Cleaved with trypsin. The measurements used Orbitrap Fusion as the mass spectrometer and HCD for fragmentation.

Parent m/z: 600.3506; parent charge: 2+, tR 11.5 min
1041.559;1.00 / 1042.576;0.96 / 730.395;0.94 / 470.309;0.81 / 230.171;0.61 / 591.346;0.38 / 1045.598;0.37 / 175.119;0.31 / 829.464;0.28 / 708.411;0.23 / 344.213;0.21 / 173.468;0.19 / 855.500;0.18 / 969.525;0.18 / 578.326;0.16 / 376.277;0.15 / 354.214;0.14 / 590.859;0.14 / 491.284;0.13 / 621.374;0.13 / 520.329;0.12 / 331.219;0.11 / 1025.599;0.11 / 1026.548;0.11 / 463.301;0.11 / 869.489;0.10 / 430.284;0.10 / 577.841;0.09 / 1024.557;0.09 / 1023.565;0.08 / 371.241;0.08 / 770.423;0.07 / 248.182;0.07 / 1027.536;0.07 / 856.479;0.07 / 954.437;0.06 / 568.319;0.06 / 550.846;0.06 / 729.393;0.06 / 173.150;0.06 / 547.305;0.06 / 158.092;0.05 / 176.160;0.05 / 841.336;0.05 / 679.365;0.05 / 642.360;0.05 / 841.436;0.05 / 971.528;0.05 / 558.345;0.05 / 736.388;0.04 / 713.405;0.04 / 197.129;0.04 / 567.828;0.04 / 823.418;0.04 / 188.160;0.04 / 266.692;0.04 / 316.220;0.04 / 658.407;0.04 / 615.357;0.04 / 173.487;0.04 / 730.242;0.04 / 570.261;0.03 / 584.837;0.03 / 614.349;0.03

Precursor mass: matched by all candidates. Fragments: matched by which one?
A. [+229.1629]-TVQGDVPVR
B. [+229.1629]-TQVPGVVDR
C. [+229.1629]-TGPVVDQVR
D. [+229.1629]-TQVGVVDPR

The answer is A. b and y ions with a match: 12 for A, 6 for B, 4 for C and 7 for D.

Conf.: 0.99
Fragment assignments: 730.395 = b5; 470.309 = y4; 230.171 = whole tag; 591.346 = parent-H2O++; 175.119 = y1; 829.464 = b6; 354.214 = y3-NH3; 331.219 = b1; 1025.599 = b8; 869.489 = y8; 430.284 = b2; 371.241 = y3; 770.423 = y7; 158.092 = y1-NH3; 642.360 = y6; 558.345 = b3